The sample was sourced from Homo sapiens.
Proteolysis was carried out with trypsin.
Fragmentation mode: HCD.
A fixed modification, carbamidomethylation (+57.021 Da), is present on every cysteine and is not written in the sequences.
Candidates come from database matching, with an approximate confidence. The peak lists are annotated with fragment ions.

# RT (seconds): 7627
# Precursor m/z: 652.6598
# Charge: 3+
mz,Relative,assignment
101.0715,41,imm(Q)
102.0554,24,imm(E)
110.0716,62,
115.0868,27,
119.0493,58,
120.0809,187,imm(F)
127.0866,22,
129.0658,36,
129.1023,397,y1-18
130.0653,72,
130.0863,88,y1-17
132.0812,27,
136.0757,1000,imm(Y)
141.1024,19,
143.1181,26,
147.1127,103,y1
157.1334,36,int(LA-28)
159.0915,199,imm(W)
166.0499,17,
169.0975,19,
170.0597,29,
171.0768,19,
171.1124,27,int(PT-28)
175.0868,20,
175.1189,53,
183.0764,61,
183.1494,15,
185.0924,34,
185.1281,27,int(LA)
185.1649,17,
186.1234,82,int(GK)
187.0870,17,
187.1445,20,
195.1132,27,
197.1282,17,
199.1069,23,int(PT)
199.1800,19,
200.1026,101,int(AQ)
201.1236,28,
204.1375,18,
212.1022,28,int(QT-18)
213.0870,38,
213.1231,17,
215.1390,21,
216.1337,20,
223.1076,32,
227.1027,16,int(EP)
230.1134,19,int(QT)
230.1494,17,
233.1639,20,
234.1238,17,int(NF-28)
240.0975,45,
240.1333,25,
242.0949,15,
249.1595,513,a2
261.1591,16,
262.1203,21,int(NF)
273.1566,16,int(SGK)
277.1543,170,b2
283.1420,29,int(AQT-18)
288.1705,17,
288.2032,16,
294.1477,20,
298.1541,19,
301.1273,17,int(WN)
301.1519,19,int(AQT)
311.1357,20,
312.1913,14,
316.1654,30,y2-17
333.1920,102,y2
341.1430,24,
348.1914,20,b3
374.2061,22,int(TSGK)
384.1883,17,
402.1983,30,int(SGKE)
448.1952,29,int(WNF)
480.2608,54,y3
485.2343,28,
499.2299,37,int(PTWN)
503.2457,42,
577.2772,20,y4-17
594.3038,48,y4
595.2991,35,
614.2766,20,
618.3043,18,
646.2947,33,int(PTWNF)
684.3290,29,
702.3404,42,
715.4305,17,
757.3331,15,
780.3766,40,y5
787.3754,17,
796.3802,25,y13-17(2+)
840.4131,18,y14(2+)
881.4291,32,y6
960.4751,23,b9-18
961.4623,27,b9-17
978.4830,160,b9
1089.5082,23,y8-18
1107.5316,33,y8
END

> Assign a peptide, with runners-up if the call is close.
YLAQTSGKEPTWNFWK
Match confidence: 99%

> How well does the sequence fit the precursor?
-0.1 ppm, based on a calculated m/z of 652.6599.

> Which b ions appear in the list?
b2, b3 and b9.